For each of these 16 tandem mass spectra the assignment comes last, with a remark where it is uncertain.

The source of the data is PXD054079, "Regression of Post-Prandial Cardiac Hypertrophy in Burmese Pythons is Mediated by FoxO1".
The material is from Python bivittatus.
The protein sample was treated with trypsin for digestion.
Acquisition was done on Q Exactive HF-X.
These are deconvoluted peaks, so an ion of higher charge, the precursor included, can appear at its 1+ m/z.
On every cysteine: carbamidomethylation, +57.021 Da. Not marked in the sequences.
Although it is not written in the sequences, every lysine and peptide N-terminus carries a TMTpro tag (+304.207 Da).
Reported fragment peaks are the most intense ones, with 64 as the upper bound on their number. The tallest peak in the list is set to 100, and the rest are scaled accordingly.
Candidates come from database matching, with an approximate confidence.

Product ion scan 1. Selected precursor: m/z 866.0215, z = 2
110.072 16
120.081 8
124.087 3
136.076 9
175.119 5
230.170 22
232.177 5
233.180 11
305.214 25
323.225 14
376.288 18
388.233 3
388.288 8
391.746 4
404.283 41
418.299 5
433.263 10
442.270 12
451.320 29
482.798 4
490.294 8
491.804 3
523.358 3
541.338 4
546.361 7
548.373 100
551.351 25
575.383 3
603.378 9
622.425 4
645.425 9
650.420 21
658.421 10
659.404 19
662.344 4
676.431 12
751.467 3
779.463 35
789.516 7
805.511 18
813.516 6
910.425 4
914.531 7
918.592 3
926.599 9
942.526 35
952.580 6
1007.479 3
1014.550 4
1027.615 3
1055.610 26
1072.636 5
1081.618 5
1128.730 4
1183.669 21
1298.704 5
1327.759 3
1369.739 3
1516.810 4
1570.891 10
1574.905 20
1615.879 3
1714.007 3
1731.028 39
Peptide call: VFVEYIQPK
How sure: secure, 99%
Monoisotopic mass: 1730.0264 Da | Cleavages seen: 8 of 8 | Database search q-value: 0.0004 | Order not fixed by the main ion series: none
Explained peaks:
y1	451.320
y2	548.373
y3	676.431
y4	789.516
y5	952.580
y6	1081.618
y8	1327.759
b1	404.283
b2	551.351
b3	650.420
b4	779.463
b5	942.526
b6	1055.610
b7	1183.669
y3-H2O	658.421
y3-NH3	659.404
a1	376.288
a2	523.358
a3	622.425
a4	751.467
a5	914.531
a6	1027.615
prec	1731.028
immonium F	120.081
immonium Y	136.076
cleaved tag	305.214

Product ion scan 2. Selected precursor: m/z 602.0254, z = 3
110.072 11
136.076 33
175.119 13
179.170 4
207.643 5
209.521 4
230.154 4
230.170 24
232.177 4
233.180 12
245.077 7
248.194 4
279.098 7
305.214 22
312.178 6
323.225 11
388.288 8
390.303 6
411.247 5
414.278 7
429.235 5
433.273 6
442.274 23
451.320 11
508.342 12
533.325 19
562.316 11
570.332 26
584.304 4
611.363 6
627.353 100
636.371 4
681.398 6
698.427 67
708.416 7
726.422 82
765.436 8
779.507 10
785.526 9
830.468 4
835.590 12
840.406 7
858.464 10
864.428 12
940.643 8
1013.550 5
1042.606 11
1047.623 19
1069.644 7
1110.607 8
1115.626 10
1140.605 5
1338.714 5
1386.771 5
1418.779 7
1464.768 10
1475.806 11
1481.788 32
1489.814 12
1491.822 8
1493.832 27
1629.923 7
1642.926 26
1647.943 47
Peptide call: LDSEDKGK
How sure: probable, 90%
Monoisotopic mass: 1803.0560 Da | Cleavages seen: 5 of 7 | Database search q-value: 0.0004 | Order not fixed by the main ion series: S3-D5
Explained peaks:
y1	451.320
y2	508.342
y3	940.643
y6++	636.371
y7	1386.771
b2	533.325
b5	864.428
a1	390.303
cleaved tag	305.214

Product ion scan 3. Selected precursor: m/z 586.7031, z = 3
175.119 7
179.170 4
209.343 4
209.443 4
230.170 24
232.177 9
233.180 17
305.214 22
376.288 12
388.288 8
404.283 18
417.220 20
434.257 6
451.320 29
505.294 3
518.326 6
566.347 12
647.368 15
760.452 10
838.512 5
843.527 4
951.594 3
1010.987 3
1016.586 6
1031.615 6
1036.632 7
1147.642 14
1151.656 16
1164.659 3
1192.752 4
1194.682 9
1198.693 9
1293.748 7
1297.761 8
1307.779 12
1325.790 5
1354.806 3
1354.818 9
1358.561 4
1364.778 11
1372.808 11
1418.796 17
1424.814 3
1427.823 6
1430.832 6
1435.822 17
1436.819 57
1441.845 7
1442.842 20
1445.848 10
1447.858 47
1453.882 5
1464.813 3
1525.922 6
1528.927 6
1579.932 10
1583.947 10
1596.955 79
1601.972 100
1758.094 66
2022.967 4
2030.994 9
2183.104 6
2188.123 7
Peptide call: VNELKDK
How sure: probable, 90%
Monoisotopic mass: 1757.0869 Da | Cleavages seen: 6 of 6 | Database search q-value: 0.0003 | Order not fixed by the main ion series: none
Explained peaks:
y1	451.320
y2	566.347
y6	1354.818
b1	404.283
b2	518.326
b3	647.368
b4	760.452
b5	1192.752
b6	1307.779
a1	376.288
prec	1758.094
cleaved tag	305.214

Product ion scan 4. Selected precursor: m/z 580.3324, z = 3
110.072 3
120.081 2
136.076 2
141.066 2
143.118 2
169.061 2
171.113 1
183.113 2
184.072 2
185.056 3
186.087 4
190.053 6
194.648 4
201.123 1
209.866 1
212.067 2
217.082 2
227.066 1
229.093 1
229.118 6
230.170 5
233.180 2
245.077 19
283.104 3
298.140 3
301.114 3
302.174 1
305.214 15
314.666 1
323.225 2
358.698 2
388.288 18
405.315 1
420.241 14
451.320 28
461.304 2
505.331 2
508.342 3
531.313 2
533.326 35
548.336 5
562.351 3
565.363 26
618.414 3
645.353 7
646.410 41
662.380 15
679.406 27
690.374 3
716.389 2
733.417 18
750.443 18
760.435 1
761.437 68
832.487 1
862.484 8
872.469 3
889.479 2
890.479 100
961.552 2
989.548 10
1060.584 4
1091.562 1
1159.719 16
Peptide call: DLLDEVANNK
How sure: secure, 99%
Monoisotopic mass: 1737.9758 Da | Cleavages seen: 9 of 9 | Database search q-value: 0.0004 | Order not fixed by the main ion series: none
Explained peaks:
y1	451.320
y2	565.363
y3	679.406
y4	750.443
b1	420.241
b2	533.326
b3	646.410
b4	761.437
b5	890.479
b6	989.548
b7	1060.584
y2-NH3	548.336
y3-NH3	662.380
y4-NH3	733.417
y5-NH3	832.487
b5-H2O	872.469
a2	505.331
a3	618.414
a5	862.484
a6	961.552
int. VA-CO	143.118
int. VA	171.113
int. AN	186.087
int. LD-CO	201.123
int. DE-CO	217.082
int. DE-H2O	227.066
int. NN	229.093
int. LD	229.118
int. DE	245.077
cleaved tag	305.214

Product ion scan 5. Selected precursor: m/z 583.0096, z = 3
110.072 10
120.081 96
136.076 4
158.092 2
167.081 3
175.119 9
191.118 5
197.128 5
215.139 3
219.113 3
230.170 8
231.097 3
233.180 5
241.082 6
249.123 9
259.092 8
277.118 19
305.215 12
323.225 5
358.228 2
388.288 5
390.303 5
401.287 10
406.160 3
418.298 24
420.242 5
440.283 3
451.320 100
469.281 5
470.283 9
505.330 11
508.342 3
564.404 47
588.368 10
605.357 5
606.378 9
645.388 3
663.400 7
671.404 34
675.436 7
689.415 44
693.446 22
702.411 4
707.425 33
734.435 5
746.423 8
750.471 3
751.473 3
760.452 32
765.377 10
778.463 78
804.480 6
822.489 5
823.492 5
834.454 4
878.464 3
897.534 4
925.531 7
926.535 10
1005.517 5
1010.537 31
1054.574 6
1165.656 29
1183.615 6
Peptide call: ISTTAFEELK
How sure: secure, 99%
Monoisotopic mass: 1746.0060 Da | Cleavages seen: 9 of 9 | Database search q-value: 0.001 | Order not fixed by the main ion series: none
Explained peaks:
y1	451.320
y2	564.404
y3	693.446
y4	822.489
b1	418.298
b2	505.330
b3	606.378
b4	707.425
b5	778.463
b6	925.531
b7	1054.574
b8	1183.615
y3-H2O	675.436
y4-H2O	804.480
b3-H2O	588.368
b4-H2O	689.415
b5-H2O	760.452
a1	390.303
a5	750.471
a6	897.534
int. AF-CO	191.118
int. AF	219.113
int. EE-CO	231.097
int. EE-H2O	241.082
int. FE-CO	249.123
int. EE	259.092
int. FE	277.118
int. FEE	406.160
immonium F	120.081
cleaved tag	305.215

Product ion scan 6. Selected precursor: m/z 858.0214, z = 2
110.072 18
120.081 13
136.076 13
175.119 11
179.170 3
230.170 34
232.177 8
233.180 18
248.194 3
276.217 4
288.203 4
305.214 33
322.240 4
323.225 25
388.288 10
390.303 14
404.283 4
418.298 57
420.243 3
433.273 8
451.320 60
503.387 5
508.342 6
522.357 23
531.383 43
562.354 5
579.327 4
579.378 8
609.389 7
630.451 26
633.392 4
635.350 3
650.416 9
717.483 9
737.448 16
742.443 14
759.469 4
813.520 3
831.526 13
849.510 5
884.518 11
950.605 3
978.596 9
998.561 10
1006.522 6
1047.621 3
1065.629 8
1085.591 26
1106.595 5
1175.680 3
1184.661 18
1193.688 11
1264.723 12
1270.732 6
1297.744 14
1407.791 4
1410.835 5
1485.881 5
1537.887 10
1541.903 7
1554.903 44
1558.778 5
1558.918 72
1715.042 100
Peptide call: LIVSNFSQAK
How sure: secure, 99%
Monoisotopic mass: 1714.0275 Da | Cleavages seen: 9 of 9 | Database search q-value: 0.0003 | Order not fixed by the main ion series: none
Explained peaks:
y1	451.320
y2	522.357
y3	650.416
y4	737.448
y5	884.518
y6	998.561
y7	1085.591
y8	1184.661
y9	1297.744
b1	418.298
b2	531.383
b3	630.451
b4	717.483
b5	831.526
b6	978.596
b7	1065.629
b8	1193.688
b9	1264.723
y3-NH3	633.392
b5-H2O	813.520
b7-H2O	1047.621
b8-H2O	1175.680
a1	390.303
a2	503.387
a6	950.605
prec-NH3++	849.510
prec	1715.042
immonium F	120.081
cleaved tag	305.214

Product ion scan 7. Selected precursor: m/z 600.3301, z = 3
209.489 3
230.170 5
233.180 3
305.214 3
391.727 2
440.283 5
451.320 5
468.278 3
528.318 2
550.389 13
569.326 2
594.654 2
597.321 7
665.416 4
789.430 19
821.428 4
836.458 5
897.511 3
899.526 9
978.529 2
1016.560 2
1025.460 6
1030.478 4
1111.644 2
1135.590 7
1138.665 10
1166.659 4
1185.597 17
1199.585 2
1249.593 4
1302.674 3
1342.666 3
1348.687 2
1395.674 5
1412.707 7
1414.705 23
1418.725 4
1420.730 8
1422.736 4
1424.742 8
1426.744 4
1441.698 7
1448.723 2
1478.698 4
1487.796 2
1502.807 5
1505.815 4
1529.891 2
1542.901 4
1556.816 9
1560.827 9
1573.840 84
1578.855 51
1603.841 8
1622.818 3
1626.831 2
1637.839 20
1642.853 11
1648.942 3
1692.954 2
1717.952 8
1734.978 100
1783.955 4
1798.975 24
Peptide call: YEM(+15.99)RPHDVK
How sure: probable, 90%
Monoisotopic mass: 1797.9693 Da | Cleavages seen: 7 of 8 | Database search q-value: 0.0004 | Order not fixed by the main ion series: P5-H6
Explained peaks:
y1	451.320
y2	550.389
y3	665.416
y5	899.526
y6++	528.318
b1	468.278
b2	597.321
b7	1249.593
y7-CH4SO	1138.665
b4-CH4SO	836.458
b7-CH4SO	1185.597
a1	440.283
a2	569.326
prec-NH3+++	594.654
prec	1798.975
cleaved tag	305.214

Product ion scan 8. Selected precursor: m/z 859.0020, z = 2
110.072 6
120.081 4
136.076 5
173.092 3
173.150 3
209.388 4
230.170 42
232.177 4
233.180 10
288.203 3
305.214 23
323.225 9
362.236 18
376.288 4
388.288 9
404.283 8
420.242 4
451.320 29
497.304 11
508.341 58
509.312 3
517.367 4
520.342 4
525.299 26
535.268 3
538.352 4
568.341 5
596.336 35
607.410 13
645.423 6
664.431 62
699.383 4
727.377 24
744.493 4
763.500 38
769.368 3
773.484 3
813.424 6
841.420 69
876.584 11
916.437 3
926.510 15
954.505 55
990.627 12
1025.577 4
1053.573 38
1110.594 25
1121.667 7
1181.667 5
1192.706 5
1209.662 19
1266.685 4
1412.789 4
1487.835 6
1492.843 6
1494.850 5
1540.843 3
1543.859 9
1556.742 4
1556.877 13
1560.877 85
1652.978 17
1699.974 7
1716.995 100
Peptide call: GYAMNIVGVGK
How sure: secure, 99%
Monoisotopic mass: 1715.9890 Da | Cleavages seen: 10 of 10 | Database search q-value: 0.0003 | Order not fixed by the main ion series: none
Explained peaks:
y1	451.320
y2	508.341
y3	607.410
y4	664.431
y5	763.500
y6	876.584
y7	990.627
y8	1121.667
y9	1192.706
b1	362.236
b2	525.299
b3	596.336
b4	727.377
b5	841.420
b6	954.505
b7	1053.573
b8	1110.594
b9	1209.662
b10	1266.685
a2	497.304
a3	568.341
a4	699.383
a5	813.424
a6	926.510
a7	1025.577
a9	1181.667
prec	1716.995
immonium Y	136.076
cleaved tag	305.214

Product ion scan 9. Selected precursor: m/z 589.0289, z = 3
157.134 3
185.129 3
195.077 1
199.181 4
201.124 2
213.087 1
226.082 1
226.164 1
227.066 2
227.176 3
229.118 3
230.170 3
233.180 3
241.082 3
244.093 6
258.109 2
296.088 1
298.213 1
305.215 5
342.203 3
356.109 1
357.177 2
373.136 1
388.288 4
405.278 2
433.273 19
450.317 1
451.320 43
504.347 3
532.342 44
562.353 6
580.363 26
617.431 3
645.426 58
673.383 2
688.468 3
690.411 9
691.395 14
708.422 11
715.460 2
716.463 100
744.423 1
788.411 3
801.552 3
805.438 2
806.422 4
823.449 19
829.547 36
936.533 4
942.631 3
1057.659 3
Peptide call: QVLALLDQEK
How sure: secure, 99%
Monoisotopic mass: 1764.0642 Da | Cleavages seen: 9 of 9 | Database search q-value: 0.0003 | Order not fixed by the main ion series: none
Explained peaks:
y1	451.320
y1++	226.164
y2	580.363
y3	708.422
y4	823.449
y5	936.533
b1	433.273
b2	532.342
b3	645.426
b4	716.463
b5	829.547
b6	942.631
b7	1057.659
y2-H2O	562.353
y3-H2O	690.411
y3-NH3	691.395
y4-H2O	805.438
y4-NH3	806.422
a1	405.278
a2	504.347
a3	617.431
a4	688.468
a5	801.552
int. LA-CO	157.134
int. LA	185.129
int. LL-CO	199.181
int. LD-CO	201.124
int. LL	227.176
int. LD	229.118
int. DQ	244.093
int. QE	258.109
int. LAL	298.213
int. LLD	342.203
int. LDQ	357.177
int. DQE	373.136
cleaved tag	305.215

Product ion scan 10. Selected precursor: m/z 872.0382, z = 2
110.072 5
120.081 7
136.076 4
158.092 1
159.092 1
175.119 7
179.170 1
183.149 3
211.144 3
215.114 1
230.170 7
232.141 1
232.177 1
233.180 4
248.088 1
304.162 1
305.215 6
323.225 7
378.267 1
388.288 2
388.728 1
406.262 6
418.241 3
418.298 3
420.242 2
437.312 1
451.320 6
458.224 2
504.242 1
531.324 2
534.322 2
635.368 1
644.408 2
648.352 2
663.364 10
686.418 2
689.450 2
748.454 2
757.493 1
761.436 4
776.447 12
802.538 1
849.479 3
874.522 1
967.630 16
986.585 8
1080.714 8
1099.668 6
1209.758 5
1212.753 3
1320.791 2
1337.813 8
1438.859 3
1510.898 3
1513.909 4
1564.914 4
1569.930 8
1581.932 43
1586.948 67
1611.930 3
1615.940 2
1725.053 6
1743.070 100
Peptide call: TQELPLILISVGR
How sure: secure, 99%
Monoisotopic mass: 1742.0627 Da | Cleavages seen: 10 of 12 | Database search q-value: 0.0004 | Order not fixed by the main ion series: P5-L6, S10-V11
Explained peaks:
y1	175.119
y2	232.141
y4	418.241
y5	531.324
y6	644.408
y7	757.493
y9	967.630
y10	1080.714
y11	1209.758
y12	1337.813
b1	406.262
b2	534.322
b3	663.364
b4	776.447
b6	986.585
b7	1099.668
b8	1212.753
y1-NH3	158.092
y2-NH3	215.114
y12-NH3	1320.791
a1	378.267
a3	635.368
a4	748.454
prec	1743.070
int. LPLI	437.312
cleaved tag	305.215

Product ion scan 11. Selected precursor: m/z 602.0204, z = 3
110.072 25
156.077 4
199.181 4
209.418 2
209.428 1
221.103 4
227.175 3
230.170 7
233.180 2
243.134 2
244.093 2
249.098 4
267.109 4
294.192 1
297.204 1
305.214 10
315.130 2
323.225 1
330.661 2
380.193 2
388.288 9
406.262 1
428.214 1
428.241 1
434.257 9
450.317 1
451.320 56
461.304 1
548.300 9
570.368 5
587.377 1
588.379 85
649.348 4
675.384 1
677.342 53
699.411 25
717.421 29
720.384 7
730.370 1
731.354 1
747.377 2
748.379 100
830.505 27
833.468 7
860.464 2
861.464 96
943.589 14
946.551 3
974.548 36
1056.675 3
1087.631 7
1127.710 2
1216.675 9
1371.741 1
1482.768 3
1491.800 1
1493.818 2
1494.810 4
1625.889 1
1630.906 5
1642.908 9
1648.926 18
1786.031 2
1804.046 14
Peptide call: ENEALLLEHK
How sure: secure, 99%
Monoisotopic mass: 1803.0387 Da | Cleavages seen: 9 of 9 | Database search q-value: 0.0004 | Order not fixed by the main ion series: none
Explained peaks:
y1	451.320
y2	588.379
y3	717.421
y4	830.505
y5	943.589
y6	1056.675
y7	1127.710
b1	434.257
b2	548.300
b3	677.342
b4	748.379
b5	861.464
b6	974.548
b7	1087.631
b8	1216.675
y2-H2O	570.368
y3-H2O	699.411
b4-H2O	730.370
b4-NH3	731.354
a1	406.262
a3	649.348
a4	720.384
a5	833.468
a6	946.551
prec	1804.046
int. LL-CO	199.181
int. LL	227.175
int. LE	243.134
int. NE	244.093
int. EH-H2O	249.098
int. EH	267.109
int. NEA	315.130
int. LEH	380.193
int. NEAL	428.214
immonium H	110.072
cleaved tag	305.214

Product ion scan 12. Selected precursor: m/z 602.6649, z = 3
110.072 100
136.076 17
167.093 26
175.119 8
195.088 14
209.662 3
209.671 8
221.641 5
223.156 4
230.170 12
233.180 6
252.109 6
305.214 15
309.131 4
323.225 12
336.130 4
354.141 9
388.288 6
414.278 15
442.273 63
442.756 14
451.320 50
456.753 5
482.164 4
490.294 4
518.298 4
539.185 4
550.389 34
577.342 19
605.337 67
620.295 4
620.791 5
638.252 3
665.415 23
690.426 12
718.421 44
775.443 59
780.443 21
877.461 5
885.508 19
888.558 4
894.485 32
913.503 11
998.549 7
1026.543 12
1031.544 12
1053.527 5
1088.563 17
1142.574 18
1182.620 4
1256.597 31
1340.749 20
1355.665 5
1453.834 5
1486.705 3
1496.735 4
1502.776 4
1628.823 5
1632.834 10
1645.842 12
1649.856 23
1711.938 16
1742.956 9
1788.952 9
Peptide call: HYIGHNDDVK
How sure: secure, 99%
Monoisotopic mass: 1804.9717 Da | Cleavages seen: 9 of 9 | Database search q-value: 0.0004 | Order not fixed by the main ion series: none
Explained peaks:
y1	451.320
y2	550.389
y3	665.415
y4	780.443
y5	894.485
y6	1031.544
y7	1088.563
b1	442.273
b1++	221.641
b2	605.337
b3	718.421
b4	775.443
b5++	456.753
b6	1026.543
b8	1256.597
b9	1355.665
y5-NH3	877.461
b8-NH3++	620.295
a1	414.278
a2	577.342
a3	690.426
a6	998.549
int. GH-CO	167.093
int. GH	195.088
int. HN	252.109
int. GHN	309.131
int. HNDD	482.164
immonium H	110.072
immonium Y	136.076
cleaved tag	305.214
b8-NH3++ M+1	620.791

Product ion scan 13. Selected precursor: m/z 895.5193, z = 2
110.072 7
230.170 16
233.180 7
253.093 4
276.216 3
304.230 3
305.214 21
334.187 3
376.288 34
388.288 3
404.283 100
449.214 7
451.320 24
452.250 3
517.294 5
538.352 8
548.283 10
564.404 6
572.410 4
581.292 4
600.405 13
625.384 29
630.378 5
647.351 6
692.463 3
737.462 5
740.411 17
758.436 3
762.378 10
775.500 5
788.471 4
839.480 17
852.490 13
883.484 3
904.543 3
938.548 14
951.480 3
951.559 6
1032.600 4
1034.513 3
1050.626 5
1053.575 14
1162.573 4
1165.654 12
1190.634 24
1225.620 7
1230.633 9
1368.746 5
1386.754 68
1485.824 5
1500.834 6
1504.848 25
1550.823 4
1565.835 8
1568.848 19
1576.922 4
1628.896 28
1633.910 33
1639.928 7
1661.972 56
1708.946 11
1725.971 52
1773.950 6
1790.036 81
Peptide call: VPVHDVVDSSK
How sure: secure, 99%
Monoisotopic mass: 1789.0231 Da | Cleavages seen: 9 of 10 | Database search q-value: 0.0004 | Order not fixed by the main ion series: P2-V3
Explained peaks:
y1	451.320
y2	538.352
y3	625.384
y4	740.411
y5	839.480
y6	938.548
y7	1053.575
y8	1190.634
y10	1386.754
b1	404.283
b3	600.405
b4	737.462
b5	852.490
b6	951.559
b7	1050.626
b8	1165.654
y10-H2O	1368.746
a1	376.288
a3	572.410
prec	1790.036
int. HD	253.093
int. PVH	334.187
int. PVHD	449.214
int. PVHDV	548.283
int. PVHDVV	647.351
immonium H	110.072
cleaved tag	305.214

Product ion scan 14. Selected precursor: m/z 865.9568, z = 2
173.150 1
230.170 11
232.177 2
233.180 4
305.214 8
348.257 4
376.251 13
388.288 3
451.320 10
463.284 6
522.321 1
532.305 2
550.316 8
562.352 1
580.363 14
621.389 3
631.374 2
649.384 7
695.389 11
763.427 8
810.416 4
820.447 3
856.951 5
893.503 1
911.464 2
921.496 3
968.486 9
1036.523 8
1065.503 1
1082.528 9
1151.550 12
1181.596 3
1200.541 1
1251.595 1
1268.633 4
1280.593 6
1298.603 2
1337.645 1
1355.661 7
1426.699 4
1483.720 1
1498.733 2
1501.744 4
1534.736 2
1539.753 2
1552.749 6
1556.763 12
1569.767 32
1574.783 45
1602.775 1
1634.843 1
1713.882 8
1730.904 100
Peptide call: ASSVNGTDDEK
How sure: secure, 99%
Monoisotopic mass: 1729.8980 Da | Cleavages seen: 10 of 10 | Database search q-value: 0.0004 | Order not fixed by the main ion series: none
Explained peaks:
y1	451.320
y2	580.363
y3	695.389
y4	810.416
y5	911.464
y6	968.486
y7	1082.528
y8	1181.596
y9	1268.633
y10	1355.661
b1	376.251
b2	463.284
b3	550.316
b4	649.384
b5	763.427
b6	820.447
b7	921.496
b8	1036.523
b9	1151.550
b10	1280.593
y2-H2O	562.352
y7-NH3	1065.503
y9-NH3	1251.595
y10-H2O	1337.645
b3-H2O	532.305
b4-H2O	631.374
a1	348.257
a3	522.321
a4	621.389
a7	893.503
prec-H2O++	856.951
prec	1730.904
cleaved tag	305.214

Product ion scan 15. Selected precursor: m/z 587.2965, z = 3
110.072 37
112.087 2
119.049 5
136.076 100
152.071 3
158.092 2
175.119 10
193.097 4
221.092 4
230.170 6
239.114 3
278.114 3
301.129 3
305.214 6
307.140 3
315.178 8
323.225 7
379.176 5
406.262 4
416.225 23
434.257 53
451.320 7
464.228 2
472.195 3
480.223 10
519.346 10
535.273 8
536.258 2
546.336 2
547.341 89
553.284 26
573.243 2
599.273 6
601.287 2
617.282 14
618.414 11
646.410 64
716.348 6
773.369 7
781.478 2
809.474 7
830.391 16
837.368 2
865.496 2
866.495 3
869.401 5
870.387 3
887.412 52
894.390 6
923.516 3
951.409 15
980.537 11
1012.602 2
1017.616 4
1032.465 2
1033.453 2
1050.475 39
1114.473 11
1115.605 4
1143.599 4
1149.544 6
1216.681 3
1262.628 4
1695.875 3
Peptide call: ELVYGGGYHTGM(+15.99)R
How sure: secure, 99%
Monoisotopic mass: 1758.8684 Da | Cleavages seen: 11 of 12 | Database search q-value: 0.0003 | Order not fixed by the main ion series: G11-M12
Explained peaks:
y1	175.119
y3	379.176
y4	480.223
y5	617.282
y7	837.368
y8	894.390
y9	951.409
y10	1114.473
b1	434.257
b2	547.341
b3	646.410
b4	809.474
b5	866.495
b6	923.516
b7	980.537
b8	1143.599
y1-NH3	158.092
y3-CH4SO	315.178
y4-CH4SO	416.225
y5-CH4SO	553.284
y5-H2O	599.273
y6-CH4SO	716.348
y7-CH4SO	773.369
y8-CH4SO	830.391
y9-CH4SO	887.412
y10-CH4SO	1050.475
y11-CH4SO	1149.544
y12-CH4SO	1262.628
a1	406.262
a2	519.346
a3	618.414
a4	781.478
a8	1115.605
int. YG-CO	193.097
int. YG	221.092
int. HT	239.114
int. YGG	278.114
int. YH	301.129
immonium H	110.072
immonium R-NH3	112.087
immonium Y	136.076
cleaved tag	305.214

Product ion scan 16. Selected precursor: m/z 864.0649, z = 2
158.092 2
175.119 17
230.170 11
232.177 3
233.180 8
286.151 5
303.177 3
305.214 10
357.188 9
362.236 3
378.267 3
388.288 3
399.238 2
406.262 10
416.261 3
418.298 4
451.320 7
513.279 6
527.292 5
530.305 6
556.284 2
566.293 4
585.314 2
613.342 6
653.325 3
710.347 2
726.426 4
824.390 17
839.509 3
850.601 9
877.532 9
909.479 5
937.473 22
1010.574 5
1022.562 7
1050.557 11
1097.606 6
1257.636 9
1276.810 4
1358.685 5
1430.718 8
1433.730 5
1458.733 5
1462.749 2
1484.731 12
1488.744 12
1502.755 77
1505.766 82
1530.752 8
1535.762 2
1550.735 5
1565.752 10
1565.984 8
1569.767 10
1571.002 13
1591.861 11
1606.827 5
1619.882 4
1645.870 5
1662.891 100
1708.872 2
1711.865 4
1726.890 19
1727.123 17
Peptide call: LKPSLEK
How sure: uncertain, 45%
Alternatives: LKPTLDK [outside chance, 5%]
The fragments do not clearly separate these candidates.
Explained peaks (best match):
y1	451.320
y5	877.532
b1	418.298
b2	850.601
b6	1276.810
prec	1727.123
cleaved tag	305.214